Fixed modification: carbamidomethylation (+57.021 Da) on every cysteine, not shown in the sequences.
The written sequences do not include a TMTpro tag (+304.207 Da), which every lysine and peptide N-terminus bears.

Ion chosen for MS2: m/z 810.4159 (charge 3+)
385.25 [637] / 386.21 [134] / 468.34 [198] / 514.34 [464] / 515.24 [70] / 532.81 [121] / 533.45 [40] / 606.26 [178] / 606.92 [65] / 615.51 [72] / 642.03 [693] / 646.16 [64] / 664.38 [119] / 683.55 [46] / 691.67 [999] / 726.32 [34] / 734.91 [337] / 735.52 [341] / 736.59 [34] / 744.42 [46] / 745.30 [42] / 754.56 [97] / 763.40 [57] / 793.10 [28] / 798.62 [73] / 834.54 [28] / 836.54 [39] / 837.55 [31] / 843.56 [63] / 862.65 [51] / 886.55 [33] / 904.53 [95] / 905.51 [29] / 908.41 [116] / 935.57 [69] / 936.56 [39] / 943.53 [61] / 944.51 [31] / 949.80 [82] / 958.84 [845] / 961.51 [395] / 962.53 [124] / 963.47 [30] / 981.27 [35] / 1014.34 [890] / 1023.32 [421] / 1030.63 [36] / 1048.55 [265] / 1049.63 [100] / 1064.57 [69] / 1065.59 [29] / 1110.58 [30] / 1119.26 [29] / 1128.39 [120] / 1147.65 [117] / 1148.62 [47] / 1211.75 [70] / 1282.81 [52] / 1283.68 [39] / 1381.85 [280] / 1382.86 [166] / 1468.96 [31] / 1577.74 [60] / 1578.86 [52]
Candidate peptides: {"YPVTAVEFAVSGCETEPLR": 0.99}
Modifications: only the fixed ones
Theoretical neutral mass: 2428.2269 Da
Bond coverage: 15 of 18
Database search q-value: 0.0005
Species: Streptomyces venezuelae
Measured neutral mass: 2428.226 Da
Order taken from the database: P2-V3, T4-A5, P17-L18
Peak labels: 385.25 -> y3 | 386.21 -> y3 iso1 | 468.34 -> b1 | 514.34 -> y4 | 515.24 -> y4 iso1 | 532.81 -> b7²⁺ | 615.51 -> y5 | 642.03 -> b9²⁺ | 664.38 -> b3 | 683.55 -> y12²⁺ | 691.67 -> b10²⁺ | 734.91 -> b11²⁺ | 744.42 -> y6 | 754.56 -> b12-H2O²⁺ | 763.40 -> b12²⁺ | 834.54 -> b13-H2O²⁺ | 836.54 -> b5 | 843.56 -> b13²⁺ | 886.55 -> y7-H2O | 904.53 -> y7 | 905.51 -> y7 iso1 | 908.41 -> b14²⁺ | 935.57 -> b6 | 936.56 -> b6 iso1 | 943.53 -> y8-H2O | 949.80 -> b15-H2O²⁺ | 958.84 -> b15²⁺ | 961.51 -> y8 | 962.53 -> y8 iso1 | 1014.34 -> b16-H2O²⁺ | 1023.32 -> b16²⁺ | 1048.55 -> y9 | 1049.63 -> y9 iso1 | 1064.57 -> b7 | 1065.59 -> b7 iso1 | 1119.26 -> b18-H2O²⁺ | 1128.39 -> b18²⁺ | 1147.65 -> y10 | 1148.62 -> y10 iso1 | 1211.75 -> b8 | 1282.81 -> b9 | 1283.68 -> b9 iso1 | 1381.85 -> b10 | 1382.86 -> b10 iso1 | 1468.96 -> b11

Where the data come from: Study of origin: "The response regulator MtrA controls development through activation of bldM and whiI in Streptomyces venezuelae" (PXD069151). Organism: Streptomyces venezuelae. Sample details: strain: NRRL B-65442; material: mycelium from agar colonies; time: 5 days; mixed channels: wild type and mtrA deletion, each on MYM agar and R2YE agar; genome: NZ_CP018074.1. For digestion, trypsin was used. The instrument in this experiment was Orbitrap Eclipse; ions were fragmented by CID. MS2 resolution: low (0.5 m/z tolerance).